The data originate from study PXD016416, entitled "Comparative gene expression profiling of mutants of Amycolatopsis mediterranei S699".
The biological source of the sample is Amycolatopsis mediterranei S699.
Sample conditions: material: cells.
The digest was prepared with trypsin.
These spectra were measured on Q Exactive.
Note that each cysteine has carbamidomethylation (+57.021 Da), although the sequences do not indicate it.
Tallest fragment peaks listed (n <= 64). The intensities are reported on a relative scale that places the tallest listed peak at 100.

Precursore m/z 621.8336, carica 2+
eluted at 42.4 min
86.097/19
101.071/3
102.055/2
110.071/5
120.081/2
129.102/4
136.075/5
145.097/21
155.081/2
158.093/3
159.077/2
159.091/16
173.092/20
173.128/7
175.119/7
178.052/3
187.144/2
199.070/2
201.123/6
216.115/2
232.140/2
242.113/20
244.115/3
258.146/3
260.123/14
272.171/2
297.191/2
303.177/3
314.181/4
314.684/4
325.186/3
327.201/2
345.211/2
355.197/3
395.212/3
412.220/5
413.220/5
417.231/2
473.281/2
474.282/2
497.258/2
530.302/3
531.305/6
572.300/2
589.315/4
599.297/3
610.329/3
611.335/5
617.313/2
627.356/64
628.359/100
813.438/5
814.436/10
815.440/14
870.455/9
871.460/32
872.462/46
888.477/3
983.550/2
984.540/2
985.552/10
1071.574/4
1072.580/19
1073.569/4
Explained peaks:
86.097  immonium L/I
145.097  a2
155.081  b2-H2O
158.093  y1-NH3
159.091  immonium W
173.092  b2
175.119  y1
232.140  y2
242.113  b3-H2O
258.146  SLG internal
260.123  b3
303.177  y3
314.181  y7²⁺
325.186  PGGI internal
355.197  b4-H2O
412.220  b5-H2O
473.281  y5
530.302  y6
610.329  y7-NH3
627.356  y7
813.438  y8
870.455  y9
Putative peptide: TASLGWPGGIAGR
Assignment confidence: 99%
Modifications: none
Chemical formula: C55H87N17O16
Theoretical neutral mass: 1241.6517 Da
Cleavages seen: 10 of 12
Species: Amycolatopsis mediterranei
Measured neutral mass: 1241.653 Da
Order not shown by the fragments: T1-A2, G9-I10